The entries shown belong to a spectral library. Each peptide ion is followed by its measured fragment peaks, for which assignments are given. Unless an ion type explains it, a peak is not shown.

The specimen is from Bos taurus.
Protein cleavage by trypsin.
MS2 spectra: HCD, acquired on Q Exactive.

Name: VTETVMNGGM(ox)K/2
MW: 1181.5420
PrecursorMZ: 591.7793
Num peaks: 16
147.113 99 y1
173.128 100 a2
183.113 82 b2-H2O
201.123 90 b2
294.149 27 y2
312.156 80 b3-H2O
413.206 34 b4-H2O
522.239 27 y5
582.774 50 p-H2O++
583.259 40 p-NH3++
589.273 46 y6-CH4SO
653.273 53 y6
752.348 40 y7
853.387 56 y8
965.416 33 y9-NH3
982.449 53 y9
Assignment confidence: fairly confident, 95%
Runners-up: VTETVM(ox)NGGMK, doubtful, 5%

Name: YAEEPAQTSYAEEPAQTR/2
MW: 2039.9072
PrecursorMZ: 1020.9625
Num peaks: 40
169.097 8 int(PA)
175.119 9 y1
201.086 8 int(AE)
207.113 20 a2
235.108 40 b2
259.092 22 int(EE)
276.167 15 y2
297.155 34 int(PAQ)
330.130 17 int(AEE)
364.151 42 b3
398.201 13 int(PAQT)
404.224 6 y3
465.197 13 a4
475.185 6 b4-H2O
485.239 4 int(PAQTS)
493.193 32 b4
572.315 96 y5
590.241 5 b5
648.302 5 int(PAQTSY)
661.281 11 b6
701.355 44 y6
765.865 14 y14-H2O++
766.362 18 y14-NH3++
774.868 68 y14++
789.339 14 b7
830.399 36 y7
839.391 7 y15++
890.385 12 b8
901.436 56 y8
977.422 13 b9
1011.949 8 p-H2O++
1064.497 42 y9
1151.531 57 y10
1252.580 77 y11
1363.595 7 y12-NH3
1380.648 25 y12
1451.669 12 y13
1452.660 13 y13 isotope
1530.701 8 y14-H2O
1548.733 100 y14
Assignment confidence: confident, 99%

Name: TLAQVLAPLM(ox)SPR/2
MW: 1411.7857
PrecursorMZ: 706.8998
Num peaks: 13
175.119 51 y1
187.145 49 a2
215.139 58 b2
299.172 20 int(AQV)
414.236 27 b4
513.304 20 b5
564.317 27 y10++
652.379 26 y6-CH4SO
716.382 100 y6
723.413 23 y7-CH4SO
836.504 33 y8-CH4SO
900.504 90 y8
999.567 37 y9
Assignment confidence: confident, 99%